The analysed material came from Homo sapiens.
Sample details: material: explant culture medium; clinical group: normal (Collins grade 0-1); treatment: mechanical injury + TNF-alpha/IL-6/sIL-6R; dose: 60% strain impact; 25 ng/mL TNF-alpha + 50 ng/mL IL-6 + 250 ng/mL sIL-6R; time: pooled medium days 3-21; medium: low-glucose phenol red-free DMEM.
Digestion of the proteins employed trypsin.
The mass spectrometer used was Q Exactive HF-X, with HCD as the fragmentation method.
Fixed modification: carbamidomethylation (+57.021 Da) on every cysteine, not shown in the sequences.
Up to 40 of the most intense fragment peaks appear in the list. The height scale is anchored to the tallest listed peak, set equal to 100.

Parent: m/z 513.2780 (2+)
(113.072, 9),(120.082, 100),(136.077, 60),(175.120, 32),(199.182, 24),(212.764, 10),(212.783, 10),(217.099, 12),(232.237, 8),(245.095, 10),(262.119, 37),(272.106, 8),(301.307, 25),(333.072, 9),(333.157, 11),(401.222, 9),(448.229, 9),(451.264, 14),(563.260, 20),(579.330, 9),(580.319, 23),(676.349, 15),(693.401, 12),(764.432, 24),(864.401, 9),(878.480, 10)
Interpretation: FNALQ[Deamidated]YLR (confidence 0.95)
Mods: deamidation on Q5 | Chemical formula: C48H72N12O13 | Monoisotopic mass: 1024.5342 Da | Precursor mass error: +7.1 ppm | Backbone bonds with an ion: 6 of 7 | Source protein: Lumican (LUM, P51884) | Location: 228-235 | Taxon: Homo sapiens | Measured neutral mass: 1024.541 Da
Fragment assignments: 120.082: immonium F; 136.077: immonium Y; 175.120: y1+; 245.095: b2-NH3+; 262.119: b2+; 333.157: b3+; 451.264: y3+; 580.319: y4+; 693.401: y5+; 764.432: y6+; 878.480: y7+